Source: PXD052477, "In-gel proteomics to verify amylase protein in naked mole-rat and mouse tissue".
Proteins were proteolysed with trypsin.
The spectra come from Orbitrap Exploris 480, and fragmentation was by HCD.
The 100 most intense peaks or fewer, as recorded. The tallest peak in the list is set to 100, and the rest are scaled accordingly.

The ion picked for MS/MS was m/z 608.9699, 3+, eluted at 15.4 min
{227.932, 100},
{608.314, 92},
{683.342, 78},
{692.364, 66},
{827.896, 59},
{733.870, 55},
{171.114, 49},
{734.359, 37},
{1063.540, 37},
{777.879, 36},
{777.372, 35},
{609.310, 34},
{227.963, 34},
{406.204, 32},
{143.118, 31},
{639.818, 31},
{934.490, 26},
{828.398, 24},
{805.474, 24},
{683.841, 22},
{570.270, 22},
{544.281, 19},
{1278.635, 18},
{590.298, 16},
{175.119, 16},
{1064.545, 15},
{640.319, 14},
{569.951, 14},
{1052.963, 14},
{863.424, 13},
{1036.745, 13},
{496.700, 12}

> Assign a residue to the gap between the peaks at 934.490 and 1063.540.
The distance between the peaks is 129.050, which fits the residue mass of glutamate (E), 129.043.

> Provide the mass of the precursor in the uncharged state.
1823.888 Da, found by subtracting 1.00728 from the m/z and multiplying the difference by 3.

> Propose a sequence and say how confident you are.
{"VATSTSSQEELGTKGSSR": "99%"}

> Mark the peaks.
175.119	y1
406.204	y4
692.364	y7
934.490	y9
1063.540	y10
1278.635	y12
639.818	y12++
683.342	y13++
733.870	y14++
777.372	y15++
827.896	y16++
863.424	y17++
171.114	b2
143.118	a2
640.319	y12++ isotope
683.841	y13++ isotope
777.879	y15++ isotope
828.398	y16++ isotope
1064.545	y10 isotope